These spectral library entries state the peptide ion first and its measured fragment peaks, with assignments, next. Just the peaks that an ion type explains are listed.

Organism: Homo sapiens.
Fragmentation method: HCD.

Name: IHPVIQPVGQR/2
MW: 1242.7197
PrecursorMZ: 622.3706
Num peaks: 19
110.072 22 imm(H)
169.134 8 internal PV-CO
175.120 2 y1
197.130 7 internal PV
223.156 11 a2
242.152 1 internal IQ
251.152 49 b2
310.213 2 internal PVI
360.201 1 y3
382.211 1 internal QPVG
438.272 3 internal PVIQ
497.296 2 y9^2
539.297 4 y5-NH3
556.323 15 y5
667.357 4 y6-NH3
684.381 5 y6
797.468 11 y7
896.535 3 y8
993.589 100 y9
Conf.: high, 99%

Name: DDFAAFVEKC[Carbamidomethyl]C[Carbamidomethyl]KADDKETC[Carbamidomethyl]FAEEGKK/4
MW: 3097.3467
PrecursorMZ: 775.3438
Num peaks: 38
120.080 100 imm(F)
129.102 33 y1-H2O
130.086 8 y1-NH3
147.112 12 y1
186.123 7 internal GK
191.117 11 internal FA-CO
203.065 9 a2
219.112 17 internal FA
231.060 17 b2
290.148 8 internal FAA
332.227 7 y3
350.133 3 a3
378.128 28 b3
449.164 17 b4
461.270 6 y4
520.199 7 b5
590.311 5 y5
661.349 7 y6
663.817 7 y11^2
717.825 6 y24^4
721.335 8 y12^2
735.329 5 y18^3
770.838 4 precursor-H2O^4
778.344 9 y19^3
805.365 4 y14-H2O^2
808.423 5 y7
811.364 11 y20^3
814.362 5 y14^2
860.388 22 y21^3
884.066 30 y22^3
907.745 16 y23^3
956.768 6 y24^3
968.453 5 y8
1038.439 5 y17^2
1069.491 8 y9
1102.485 5 y18^2
1167.014 6 y19^2
1198.531 6 y10
Conf.: high, 99%